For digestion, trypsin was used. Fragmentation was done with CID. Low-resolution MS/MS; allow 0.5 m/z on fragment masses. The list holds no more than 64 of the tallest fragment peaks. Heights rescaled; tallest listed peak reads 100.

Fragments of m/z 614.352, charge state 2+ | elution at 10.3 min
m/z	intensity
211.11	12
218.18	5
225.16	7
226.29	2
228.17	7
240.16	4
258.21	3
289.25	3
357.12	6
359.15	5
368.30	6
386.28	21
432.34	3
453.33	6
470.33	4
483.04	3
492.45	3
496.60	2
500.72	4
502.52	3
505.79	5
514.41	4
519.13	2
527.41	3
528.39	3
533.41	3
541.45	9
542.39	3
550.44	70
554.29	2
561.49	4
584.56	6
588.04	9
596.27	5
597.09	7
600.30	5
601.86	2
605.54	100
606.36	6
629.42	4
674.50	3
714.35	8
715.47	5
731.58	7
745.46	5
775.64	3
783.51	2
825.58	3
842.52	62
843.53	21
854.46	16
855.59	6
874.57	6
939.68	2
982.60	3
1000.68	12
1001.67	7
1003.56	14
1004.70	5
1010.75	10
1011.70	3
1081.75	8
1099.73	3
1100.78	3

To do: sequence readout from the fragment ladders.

Neutral mass 1226.689 Da (precursor m/z 614.352, 2+).

y series, read from the C-terminus, starting from water plus a proton (19.018):
y2 218.18: +199.16 = perhaps A + K/Q (order unknown)
y3 289.25: +71.07 = A
y4 386.28: +97.03 = P
y5 514.41: +128.13 = K/Q
y7 775.64: +261.23 = perhaps C(+57.02) + T, or F + N, or M(+15.99) + N (order unknown)
y9 1000.68: +225.04 = perhaps K/Q + P (order unknown)
From: last y ion; to: whole peptide (MH+); difference: 227.02 = perhaps A + R, or K/Q + V, or L/I + N (order unknown)

b fragments, read from the N-terminus, starting with one proton (1.007):
b2 228.17: +227.16 = perhaps A + R, or K/Q + V, or L/I + N (order unknown)
b4 453.33: +225.16 = perhaps K/Q + P (order unknown)
b5 600.30: +146.97 = F
b6 714.35: +114.05 = N
b7 842.52: +128.17 = K/Q
b8 939.68: +97.16 = P
b9 1010.75: +71.07 = A
b10 1081.75: +71.00 = A
Step from the final b ion to the whole peptide (MH+ - H2O): 127.94 = K/Q

Putting the steps together: [227.16 Da][225.16 Da]FN(K/Q)PAA(K/Q). This is not a full sequence.

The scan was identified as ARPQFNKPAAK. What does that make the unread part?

AR accounts for the 227.16 gap (calc. 227.138).
PQ accounts for the 225.16 gap (calc. 225.111).
The whole peptide comes to 1226.688 Da, against 1226.689 measured.

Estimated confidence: 99%
Peak labels:
ion	m/z
b2-NH3	211.11
y2	218.18
b2	228.17
y3	289.25
y4-H2O	368.30
y4	386.28
b4	453.33
y5	514.41
b10²⁺	541.45
b5	600.30
p-H2O²⁺	605.54
b6	714.35
b6 M+1	715.47
y7	775.64
b7-NH3	825.58
b7	842.52
b7 M+1	843.53
b8	939.68
y9	1000.68
y9 M+1	1001.67
b9	1010.75
b9 M+1	1011.70
b10	1081.75